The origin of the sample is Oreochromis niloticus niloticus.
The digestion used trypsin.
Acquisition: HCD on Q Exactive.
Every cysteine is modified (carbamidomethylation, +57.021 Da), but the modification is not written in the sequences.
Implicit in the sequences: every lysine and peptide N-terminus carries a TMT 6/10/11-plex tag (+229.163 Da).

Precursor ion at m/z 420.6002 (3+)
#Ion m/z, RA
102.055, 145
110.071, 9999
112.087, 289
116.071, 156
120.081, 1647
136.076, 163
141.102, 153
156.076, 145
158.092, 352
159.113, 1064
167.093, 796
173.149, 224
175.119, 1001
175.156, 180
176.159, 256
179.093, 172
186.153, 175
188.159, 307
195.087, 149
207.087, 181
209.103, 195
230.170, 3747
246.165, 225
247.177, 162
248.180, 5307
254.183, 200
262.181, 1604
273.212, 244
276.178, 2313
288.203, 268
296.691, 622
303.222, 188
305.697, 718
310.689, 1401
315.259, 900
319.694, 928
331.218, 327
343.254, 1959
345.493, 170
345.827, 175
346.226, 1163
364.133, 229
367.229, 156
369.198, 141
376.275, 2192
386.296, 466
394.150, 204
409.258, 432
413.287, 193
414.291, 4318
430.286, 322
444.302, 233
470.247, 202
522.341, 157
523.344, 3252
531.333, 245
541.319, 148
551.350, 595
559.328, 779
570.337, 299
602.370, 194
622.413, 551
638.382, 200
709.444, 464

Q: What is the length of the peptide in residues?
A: 7 residues long.

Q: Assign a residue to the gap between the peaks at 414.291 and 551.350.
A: The observed gap, 137.059, agrees with the residue mass of histidine (H), 137.059.

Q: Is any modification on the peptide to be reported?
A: No.

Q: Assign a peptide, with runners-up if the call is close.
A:
1) IAHSVFK (99%)

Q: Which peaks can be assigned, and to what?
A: 376.275 [y1], 523.344 [y2], 622.413 [y3], 709.444 [y4], 343.254 [b1], 414.291 [b2], 551.350 [b3], 276.178 [b3(2+)], 638.382 [b4], 319.694 [b4(2+)], 310.689 [b4-H2O(2+)], 315.259 [a1], 386.296 [a2], 209.103 [internal AH], 110.071 [immonium H], 120.081 [immonium F], 230.170 [whole tag]

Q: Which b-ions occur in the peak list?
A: b1, b2, b3 and b4.

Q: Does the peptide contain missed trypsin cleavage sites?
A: Zero missed sites.